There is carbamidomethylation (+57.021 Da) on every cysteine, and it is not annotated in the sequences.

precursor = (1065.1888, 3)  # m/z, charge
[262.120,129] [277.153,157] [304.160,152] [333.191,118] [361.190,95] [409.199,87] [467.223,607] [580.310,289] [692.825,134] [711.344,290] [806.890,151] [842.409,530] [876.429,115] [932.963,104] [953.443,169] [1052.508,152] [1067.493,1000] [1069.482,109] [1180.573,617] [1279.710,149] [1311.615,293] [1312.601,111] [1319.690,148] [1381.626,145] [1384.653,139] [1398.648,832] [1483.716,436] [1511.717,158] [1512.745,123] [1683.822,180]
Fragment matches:
- b3, 262.120
- internal LY, 277.153
- y2, 304.160
- a4, 333.191
- b4, 361.190
- y3, 467.223
- y4, 580.310
- b13(2+), 692.825
- y5, 711.344
- b18-H2O(2+), 932.963
- y7, 953.443
- y8, 1067.493
- y9, 1180.573
- y10, 1311.615
- y11-NH3, 1381.626
- b13, 1384.653
- y11, 1398.648
- b14, 1483.716
- y12, 1511.717
Proposed peptides:
#1 GFGVVEFDHPVEAVQAISMLNNQMLYER (0.99)
Formula: C142H217N37O43S2; Monoisotopic mass: 3192.5372 Da; Mass error: +2.3 ppm; Share of listed intensity explained: 76%; Protein: RRM domain-containing protein (NEZAVI_LOCUS15088, A0A9P0MU83); Location: 245-272; Protein's organism: Nezara viridula; Measured neutral mass: 3192.545 Da; Order not shown by the fragments: G1-G3, V5-A13, Q15-A16, N22-Q23, E27-R28

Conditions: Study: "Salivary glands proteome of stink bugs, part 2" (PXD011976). organism=Nezara viridula. Recorded for this sample: material: salivary glands; sex and stage: mature female; extract: soluble protein extract, trypsin digest. Protease: trypsin. The mass spectrometer used for acquisition was Q Exactive Plus.